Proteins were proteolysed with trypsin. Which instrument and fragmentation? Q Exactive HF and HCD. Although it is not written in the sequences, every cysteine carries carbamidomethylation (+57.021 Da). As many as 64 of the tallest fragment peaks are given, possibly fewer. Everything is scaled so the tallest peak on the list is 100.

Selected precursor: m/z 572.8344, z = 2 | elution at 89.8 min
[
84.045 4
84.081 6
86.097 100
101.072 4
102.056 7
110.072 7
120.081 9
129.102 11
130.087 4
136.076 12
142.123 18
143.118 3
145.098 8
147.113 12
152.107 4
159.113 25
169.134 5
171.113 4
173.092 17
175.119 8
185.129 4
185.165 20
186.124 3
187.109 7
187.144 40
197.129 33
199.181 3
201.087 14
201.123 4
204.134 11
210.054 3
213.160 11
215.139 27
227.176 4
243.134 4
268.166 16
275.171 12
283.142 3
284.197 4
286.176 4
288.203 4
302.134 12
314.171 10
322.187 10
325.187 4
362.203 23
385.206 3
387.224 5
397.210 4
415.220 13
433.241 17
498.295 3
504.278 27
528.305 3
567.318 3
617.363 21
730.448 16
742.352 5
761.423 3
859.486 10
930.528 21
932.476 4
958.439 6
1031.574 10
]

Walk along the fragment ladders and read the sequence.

The precursor sits at m/z 572.8344 with charge 2+, so the neutral mass is 1143.654 Da.

y series, read from the C-terminus, starting from water plus a proton (19.018):
y1 147.113: +128.095 = K
y2 204.134: +57.021 = G
y3 275.171: +71.037 = A
y4 362.203: +87.032 = S
y5 433.241: +71.038 = A
y6 504.278: +71.037 = A
y7 617.363: +113.085 = L/I
y8 730.448: +113.085 = L/I
y9 859.486: +129.038 = E
y10 930.528: +71.042 = A
y11 1031.574: +101.046 = T
Delta mass, final y ion to intact peptide (MH+): 113.09 = L/I

b ions read from the N-terminal end; the starting point is a proton (1.007):
b2 215.139: +214.132 = a gap (could be L/I + T, in either order)
b3 286.176: +71.037 = A
b4 415.220: +129.044 = E
b5 528.305: +113.085 = L/I

Result: ITAELLAASAGK, 1143.650 Da (calculated). The ladders do not distinguish L from I.

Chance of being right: 0.99
Assigned peaks: 84.045 (imm(E-H2O)), 84.081 (imm(K-NH3)), 86.097 (imm(L/I)), 102.056 (imm(E)), 129.102 (y1-H2O), 130.087 (y1-NH3), 145.098 (int TA-CO), 147.113 (y1), 173.092 (int TA), 185.129 (int LA), 186.124 (y2-H2O), 187.109 (y2-NH3), 187.144 (a2), 197.129 (b2-H2O), 199.181 (int LL-CO), 201.087 (int AE), 204.134 (y2), 215.139 (b2), 227.176 (int LL), 243.134 (int EL), 268.166 (b3-H2O), 275.171 (y3), 286.176 (b3), 302.134 (int TAE), 314.171 (int AEL), 362.203 (y4), 387.224 (a4), 397.210 (b4-H2O), 415.220 (b4), 433.241 (y5), 504.278 (y6), 528.305 (b5), 617.363 (y7), 730.448 (y8), 859.486 (y9), 930.528 (y10), 1031.574 (y11)